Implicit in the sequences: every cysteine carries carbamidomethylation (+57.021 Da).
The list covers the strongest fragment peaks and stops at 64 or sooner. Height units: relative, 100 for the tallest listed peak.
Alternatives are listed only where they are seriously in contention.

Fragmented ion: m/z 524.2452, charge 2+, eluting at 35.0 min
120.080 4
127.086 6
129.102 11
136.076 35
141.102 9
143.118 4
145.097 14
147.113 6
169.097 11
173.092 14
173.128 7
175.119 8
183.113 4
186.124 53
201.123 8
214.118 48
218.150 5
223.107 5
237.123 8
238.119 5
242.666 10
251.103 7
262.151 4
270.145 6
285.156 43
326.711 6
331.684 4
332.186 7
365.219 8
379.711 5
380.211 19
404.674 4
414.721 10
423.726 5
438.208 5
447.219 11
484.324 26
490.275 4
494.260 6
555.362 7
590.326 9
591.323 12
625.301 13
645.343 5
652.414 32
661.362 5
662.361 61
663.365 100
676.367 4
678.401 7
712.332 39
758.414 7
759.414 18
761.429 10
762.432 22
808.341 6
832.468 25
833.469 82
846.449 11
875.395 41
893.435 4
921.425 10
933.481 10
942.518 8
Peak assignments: y(1) +K = 147.113, y(2) +A = 218.150, y(3) +F = 365.219, y(4) +E = 494.260, y(5) +M = 625.301, y(6) +S = 712.332, y(7) +Y = 875.395, b(2) +AT = 173.092, y(1)-H2O = 129.102, y(2)-NH3 = 201.123, a(2) = 145.097, imm F = 120.080, imm Y = 136.076
Assignment: ATYSMEFAK
Certainty: secure
Other candidates: n/a
Mods: none
Chemical formula: C47H70N10O15S
Matched intensity: 20%
Cleavages seen: 7 of 8
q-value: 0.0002
Stretches of unproven order: A1-T2

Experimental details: Peptides were produced with trypsin as the protease. Instrument: LTQ Orbitrap; fragmentation: HCD.